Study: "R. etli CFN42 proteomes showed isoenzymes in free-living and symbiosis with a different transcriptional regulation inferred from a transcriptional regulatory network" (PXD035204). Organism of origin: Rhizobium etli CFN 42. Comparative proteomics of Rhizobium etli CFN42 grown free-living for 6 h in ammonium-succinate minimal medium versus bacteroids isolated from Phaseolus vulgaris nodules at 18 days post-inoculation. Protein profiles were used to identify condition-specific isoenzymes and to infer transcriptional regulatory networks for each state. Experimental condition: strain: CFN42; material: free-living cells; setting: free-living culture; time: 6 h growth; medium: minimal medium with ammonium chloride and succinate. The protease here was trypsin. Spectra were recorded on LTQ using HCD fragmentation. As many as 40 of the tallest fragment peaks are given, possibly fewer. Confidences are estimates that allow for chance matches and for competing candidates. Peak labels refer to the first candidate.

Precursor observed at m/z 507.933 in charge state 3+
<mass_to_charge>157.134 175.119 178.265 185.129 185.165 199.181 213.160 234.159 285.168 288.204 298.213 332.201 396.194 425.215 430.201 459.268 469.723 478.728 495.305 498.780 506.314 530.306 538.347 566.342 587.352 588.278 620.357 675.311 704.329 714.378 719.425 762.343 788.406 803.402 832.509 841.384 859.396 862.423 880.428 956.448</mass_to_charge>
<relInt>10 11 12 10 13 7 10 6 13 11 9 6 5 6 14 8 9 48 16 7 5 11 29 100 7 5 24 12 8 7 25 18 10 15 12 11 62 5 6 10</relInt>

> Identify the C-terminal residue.
Arginine, R.

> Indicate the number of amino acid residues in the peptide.
It contains 13 residues.

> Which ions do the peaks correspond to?
y1 +R = 175.12; y3 +YS = 425.22; y4 +Y = 588.28; y5 +S = 675.31; y6 +S = 762.34; y7 +P = 859.40; y7^2 = 430.20; y8 +P = 956.45; y8^2 = 478.73; b2 +RQ = 285.17; b4 +PL = 495.31; b5 +A = 566.34; b6^2 +P = 332.20; y7-H2O = 841.38; y8-H2O^2 = 469.72; a5 = 538.35; int(LA-CO) = 157.13; int(LA) = 185.13

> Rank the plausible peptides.
RQPLAPPSSYYSR - 99%

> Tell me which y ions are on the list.
y1, y3, y4, y5, y6, y7 and y8.

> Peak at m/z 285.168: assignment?
m/z 285.168, ion b2, the first 2 residues (RQ), charge 1+.

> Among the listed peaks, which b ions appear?
b2, b4, b5 and b6.